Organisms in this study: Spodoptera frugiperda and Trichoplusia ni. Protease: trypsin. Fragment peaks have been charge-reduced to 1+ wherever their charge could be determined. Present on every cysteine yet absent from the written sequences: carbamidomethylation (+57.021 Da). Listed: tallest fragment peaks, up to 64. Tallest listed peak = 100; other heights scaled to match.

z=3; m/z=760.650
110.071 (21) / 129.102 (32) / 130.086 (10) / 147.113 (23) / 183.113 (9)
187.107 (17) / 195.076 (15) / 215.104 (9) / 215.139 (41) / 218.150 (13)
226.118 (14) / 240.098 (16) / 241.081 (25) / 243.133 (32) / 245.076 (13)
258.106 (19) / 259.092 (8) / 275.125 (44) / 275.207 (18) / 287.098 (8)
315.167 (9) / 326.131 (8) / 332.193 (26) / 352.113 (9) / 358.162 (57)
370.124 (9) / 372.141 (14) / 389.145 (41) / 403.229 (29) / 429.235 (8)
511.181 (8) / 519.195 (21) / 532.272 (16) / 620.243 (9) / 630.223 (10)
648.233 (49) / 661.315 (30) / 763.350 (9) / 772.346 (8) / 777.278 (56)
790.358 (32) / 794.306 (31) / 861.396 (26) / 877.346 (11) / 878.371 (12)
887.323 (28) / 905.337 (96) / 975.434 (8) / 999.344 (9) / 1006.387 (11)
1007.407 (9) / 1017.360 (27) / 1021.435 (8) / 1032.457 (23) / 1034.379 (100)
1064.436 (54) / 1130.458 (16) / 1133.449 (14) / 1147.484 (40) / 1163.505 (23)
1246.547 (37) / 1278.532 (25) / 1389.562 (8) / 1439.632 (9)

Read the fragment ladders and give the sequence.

The precursor, m/z 760.650 with charge state 3+, has neutral mass 2278.928 Da.

From a start of water plus a proton (19.018), the y ions read from the C-terminal end:
y1 147.113: +128.095 = K
y2 218.150: +71.037 = A
y3 332.193: +114.043 = N
y4 403.229: +71.036 = A
y5 532.272: +129.043 = E
y6 661.315: +129.043 = E
y7 790.358: +129.043 = E
y8 861.396: +71.038 = A
y9 975.434: +114.038 = N
y10 1032.457: +57.023 = G
y11 1147.484: +115.027 = a gap consistent with D
y12 1246.547: +99.063 = V
From the last y ion to the intact peptide (MH+): 1033.39 = a stretch that the mass alone does not identify

The b-ion series, read from the N-terminus, with a start of 1.007 (one proton):
b2 275.125: +274.118 = a gap consistent with H + H
b4 519.195: +244.070 = a gap (could be D + E, or M(+15.99) + P, in either order)
b5 648.233: +129.038 = E
b6 777.278: +129.045 = E
b7 905.337: +128.059 = Q
b8 1034.379: +129.042 = E
b9 1133.449: +99.070 = V

Sequence with mass gaps: <274.118><244.070>EEQEV<115.027>GNAEEEANAK.

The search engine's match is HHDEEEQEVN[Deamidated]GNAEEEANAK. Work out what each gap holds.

HH accounts for the 274.118 gap (calc. 274.118).
DE accounts for the 244.070 gap (calc. 244.070).
N[Deamidated] accounts for the 115.027 gap (calc. 115.027).
The peptide's calculated mass is 2278.921 Da.

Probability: 98%
Fragment assignments:
- 1034.379: b8+
- 905.337: b7+
- 777.278: b6+
- 648.233: b5+
- 275.125: b2+
- 389.145: b6++
- 1147.484: y11+
- 1246.547: y12+
- 129.102: y1-H2O+
- 790.358: y7+
- 661.315: y6+
- 403.229: y4+
- 887.323: b7-H2O+
- 1017.360: b8-NH3+
- 332.193: y3+
- 861.396: y8+
- 241.081: int EE-H2O
- 1032.457: y10+
- 147.113: y1+
- 519.195: b4+
- 110.071: imm(H)
- 258.106: int EQ
- 187.107: int VN[Deamidated]-CO
- 532.272: y5+
- 240.098: int EQ-H2O
- 1130.458: y11-NH3+
- 372.141: b3-H2O+
- 1133.449: b9+
- 218.150: y2+
- 245.076: int DE
- 1006.387: a8+
- 877.346: a7+
- 130.086: y1-NH3+
- 630.223: b5-H2O+
- 215.104: int VN[Deamidated]
- 315.167: y3-NH3+
- 620.243: a5+
- 511.181: int HDEE
- 772.346: y7-H2O+
- 259.092: int EE
- 287.098: int N[Deamidated]GN
- 975.434: y9+